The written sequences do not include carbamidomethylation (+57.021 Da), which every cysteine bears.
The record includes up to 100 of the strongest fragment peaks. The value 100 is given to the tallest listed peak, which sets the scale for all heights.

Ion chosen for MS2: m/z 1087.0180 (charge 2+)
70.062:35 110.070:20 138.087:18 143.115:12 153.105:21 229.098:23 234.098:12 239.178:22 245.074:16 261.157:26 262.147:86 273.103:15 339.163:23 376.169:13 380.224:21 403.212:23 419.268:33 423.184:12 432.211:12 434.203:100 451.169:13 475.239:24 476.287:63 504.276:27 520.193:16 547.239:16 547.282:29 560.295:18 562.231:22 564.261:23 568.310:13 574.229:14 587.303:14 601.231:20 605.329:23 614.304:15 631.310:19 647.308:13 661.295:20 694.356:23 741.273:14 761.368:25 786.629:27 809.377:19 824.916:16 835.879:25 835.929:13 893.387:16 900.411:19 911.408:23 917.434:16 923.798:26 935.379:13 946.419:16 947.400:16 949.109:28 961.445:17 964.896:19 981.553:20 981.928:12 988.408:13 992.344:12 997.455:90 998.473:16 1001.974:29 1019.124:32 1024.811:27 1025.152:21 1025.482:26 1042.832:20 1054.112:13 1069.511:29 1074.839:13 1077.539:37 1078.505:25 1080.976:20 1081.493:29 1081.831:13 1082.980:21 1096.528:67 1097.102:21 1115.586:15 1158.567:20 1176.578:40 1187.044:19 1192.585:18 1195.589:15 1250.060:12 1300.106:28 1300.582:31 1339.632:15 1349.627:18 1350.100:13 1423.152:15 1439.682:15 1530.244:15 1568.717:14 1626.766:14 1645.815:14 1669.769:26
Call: GILGYTEEDVVSTDFIGDSR (99%)
Modified residues: none; Formula: C94H145N23O36; Error: -0.4 ppm; Intensity explained: 34%; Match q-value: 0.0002; Neutral mass: 2172.021 Da
Fragment ions: 153.105 -> b2-H2O | 262.147 -> y2 | 434.203 -> y4 | 476.287 -> a5 | 504.276 -> b5 | 547.282 -> y5 | 605.329 -> b6 | 647.308 -> y12-NH3++ | 694.356 -> y6 | 809.377 -> y7 | 893.387 -> y8-NH3 | 997.455 -> y9 | 1001.974 -> y18++ | 1078.505 -> p-NH3++ | 1096.528 -> y10 | 1158.567 -> b11-H2O | 1176.578 -> b11 | 1195.589 -> y11 | 1439.682 -> y13 | 1568.717 -> y14 | 1626.766 -> b15 | 1669.769 -> y15

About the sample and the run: Sample source (organism): Morus alba. Sample conditions: material: suspension culture cells; extract: total protein, phenol extraction, tryptic digest; time: 72 h. enzyme=trypsin. Data were collected with CID fragmentation on 6550 iFunnel Q-TOF LC/MS.